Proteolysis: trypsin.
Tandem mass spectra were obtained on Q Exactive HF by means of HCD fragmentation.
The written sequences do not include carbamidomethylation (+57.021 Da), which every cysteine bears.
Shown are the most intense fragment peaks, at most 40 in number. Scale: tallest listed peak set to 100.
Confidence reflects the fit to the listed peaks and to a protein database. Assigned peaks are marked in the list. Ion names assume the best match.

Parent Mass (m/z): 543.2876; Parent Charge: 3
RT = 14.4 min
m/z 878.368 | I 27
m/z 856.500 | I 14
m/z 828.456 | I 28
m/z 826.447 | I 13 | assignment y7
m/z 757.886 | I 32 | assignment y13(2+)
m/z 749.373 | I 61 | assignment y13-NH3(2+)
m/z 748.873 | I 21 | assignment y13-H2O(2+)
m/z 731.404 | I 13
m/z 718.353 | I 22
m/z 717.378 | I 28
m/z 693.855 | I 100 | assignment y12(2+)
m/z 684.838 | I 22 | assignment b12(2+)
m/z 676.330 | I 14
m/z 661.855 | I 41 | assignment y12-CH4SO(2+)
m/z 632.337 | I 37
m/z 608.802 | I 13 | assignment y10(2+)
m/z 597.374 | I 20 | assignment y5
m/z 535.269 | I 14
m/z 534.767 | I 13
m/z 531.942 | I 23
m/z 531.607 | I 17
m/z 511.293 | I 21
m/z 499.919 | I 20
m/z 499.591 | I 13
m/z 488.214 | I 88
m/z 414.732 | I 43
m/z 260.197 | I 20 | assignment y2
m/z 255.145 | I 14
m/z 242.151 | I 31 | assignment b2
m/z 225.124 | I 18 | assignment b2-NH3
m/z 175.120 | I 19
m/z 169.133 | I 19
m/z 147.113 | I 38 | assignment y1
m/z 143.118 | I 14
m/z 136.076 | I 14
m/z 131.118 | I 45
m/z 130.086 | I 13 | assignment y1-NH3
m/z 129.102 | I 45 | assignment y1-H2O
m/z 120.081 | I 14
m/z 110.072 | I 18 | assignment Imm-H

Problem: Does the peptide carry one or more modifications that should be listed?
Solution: Yes (oxidation on M5).

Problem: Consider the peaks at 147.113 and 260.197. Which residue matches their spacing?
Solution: Delta = 113.084; match: leucine or isoleucine (L/I) (residue mass 113.084).

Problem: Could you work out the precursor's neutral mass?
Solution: Taking the proton mass 1.00728 off the m/z and then multiplying by 3 gives 1626.841 Da.

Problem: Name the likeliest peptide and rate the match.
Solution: {"IQGLM(+15.99)DKNDHSLLK": "almost certain, 99%"}